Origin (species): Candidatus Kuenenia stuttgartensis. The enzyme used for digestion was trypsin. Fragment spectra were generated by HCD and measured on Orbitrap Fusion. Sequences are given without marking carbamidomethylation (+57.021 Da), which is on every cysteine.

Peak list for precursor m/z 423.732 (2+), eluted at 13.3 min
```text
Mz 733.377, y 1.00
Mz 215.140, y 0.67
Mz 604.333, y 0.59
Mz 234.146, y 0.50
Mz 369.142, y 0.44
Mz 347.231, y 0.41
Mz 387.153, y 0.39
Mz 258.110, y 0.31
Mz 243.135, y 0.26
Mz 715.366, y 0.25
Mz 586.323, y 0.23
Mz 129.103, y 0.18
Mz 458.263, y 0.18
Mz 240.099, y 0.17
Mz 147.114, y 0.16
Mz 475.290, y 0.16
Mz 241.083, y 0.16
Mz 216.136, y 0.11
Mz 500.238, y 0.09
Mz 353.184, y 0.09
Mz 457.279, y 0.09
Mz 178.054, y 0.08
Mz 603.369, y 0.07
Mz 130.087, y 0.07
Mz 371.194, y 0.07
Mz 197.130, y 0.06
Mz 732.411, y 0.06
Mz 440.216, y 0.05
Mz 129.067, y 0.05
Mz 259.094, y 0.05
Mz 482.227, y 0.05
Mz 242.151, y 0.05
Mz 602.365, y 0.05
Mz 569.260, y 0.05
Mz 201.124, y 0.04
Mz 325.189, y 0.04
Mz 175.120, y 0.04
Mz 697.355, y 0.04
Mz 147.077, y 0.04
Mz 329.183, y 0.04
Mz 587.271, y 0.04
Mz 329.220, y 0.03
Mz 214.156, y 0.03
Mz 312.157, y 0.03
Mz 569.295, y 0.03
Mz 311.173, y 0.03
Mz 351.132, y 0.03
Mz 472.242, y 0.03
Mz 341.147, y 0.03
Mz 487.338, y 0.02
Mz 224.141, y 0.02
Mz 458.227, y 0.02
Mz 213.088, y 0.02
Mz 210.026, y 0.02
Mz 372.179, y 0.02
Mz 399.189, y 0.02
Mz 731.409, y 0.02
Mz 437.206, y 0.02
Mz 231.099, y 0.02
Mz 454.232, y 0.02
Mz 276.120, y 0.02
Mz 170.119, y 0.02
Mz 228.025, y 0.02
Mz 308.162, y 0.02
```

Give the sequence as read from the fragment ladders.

The 2+ precursor ion, m/z 423.732, has neutral mass 845.449 Da.

y ladder from the C-terminus, baseline water + proton = 19.018:
y1 147.114: +128.096 = K
y2 234.146: +87.032 = S
y3 347.231: +113.085 = L/I
y4 475.290: +128.059 = Q
y5 604.333: +129.043 = E
y6 733.377: +129.044 = E
End of the y ladder to MH+: 113.08 = L/I

In the b series, reading runs from the N-terminus and begins at a proton (1.007):
b2 243.135: +242.128 = perhaps E + L/I, or K + N (order unknown)
b3 372.179: +129.044 = E
b4 500.238: +128.059 = Q
Gap between the last b ion and the whole peptide (MH+, less water): 328.21 = a gap, not read here

The peptide comes out as IEEQLSK, calculated mass 845.449 Da. The mass differences alone cannot distinguish L from I.

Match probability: 99%
Peak annotations:
- 129.103: y1-H2O
- 130.087: y1-NH3
- 147.114: y1
- 201.124: internal-LS
- 214.156: internal-QL-CO
- 215.140: a2
- 216.136: y2-H2O
- 231.099: internal-EE-CO
- 234.146: y2
- 240.099: internal-EQ-H2O
- 241.083: internal-EE-H2O
- 242.151: internal-QL
- 243.135: b2
- 258.110: internal-EQ
- 259.094: internal-EE
- 311.173: internal-QLS-H2O
- 329.183: internal-QLS
- 329.220: y3-H2O
- 347.231: y3
- 353.184: internal-EQL-H2O
- 369.142: internal-EEQ-H2O
- 371.194: internal-EQL
- 372.179: b3
- 387.153: internal-EEQ
- 457.279: y4-H2O
- 458.227: internal-EQLS
- 458.263: y4-NH3
- 472.242: a4
- 475.290: y4
- 482.227: b4-H2O
- 500.238: b4
- 586.323: y5-H2O
- 604.333: y5
- 715.366: y6-H2O
- 733.377: y6